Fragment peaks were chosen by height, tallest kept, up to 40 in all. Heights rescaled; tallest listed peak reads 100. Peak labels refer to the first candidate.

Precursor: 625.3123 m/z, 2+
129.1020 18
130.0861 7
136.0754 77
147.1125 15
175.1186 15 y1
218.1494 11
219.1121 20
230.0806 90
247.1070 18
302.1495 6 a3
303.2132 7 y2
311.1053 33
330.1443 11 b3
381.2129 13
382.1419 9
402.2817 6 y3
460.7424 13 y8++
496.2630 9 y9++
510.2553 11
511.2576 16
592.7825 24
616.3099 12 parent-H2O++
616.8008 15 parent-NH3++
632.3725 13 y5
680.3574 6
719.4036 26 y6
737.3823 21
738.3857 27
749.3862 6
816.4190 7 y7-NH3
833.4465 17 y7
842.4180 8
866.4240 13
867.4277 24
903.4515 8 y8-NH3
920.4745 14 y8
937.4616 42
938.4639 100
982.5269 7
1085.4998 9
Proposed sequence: (pyro)-QFASNSTEVKR
ID confidence: 0.99
Close rivals: none close
Elemental formula: C53H84N16O19; Precursor mass error: +0.1 ppm; Backbone bonds with an ion: 8 of 10; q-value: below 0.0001
Another precursor seems to contribute: YM(ox)AEGAVEYAK, 2+, precursor 624.28. Ions: y1 147.11, y2 218.15, b2 311.11, y3 381.21, b3 382.14, y4 510.26, y6 680.36, y7 737.38, y8 866.42, y9 937.46

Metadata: The protease used was trypsin. Precursors were fragmented using HCD; instrument: Orbitrap Exploris 480.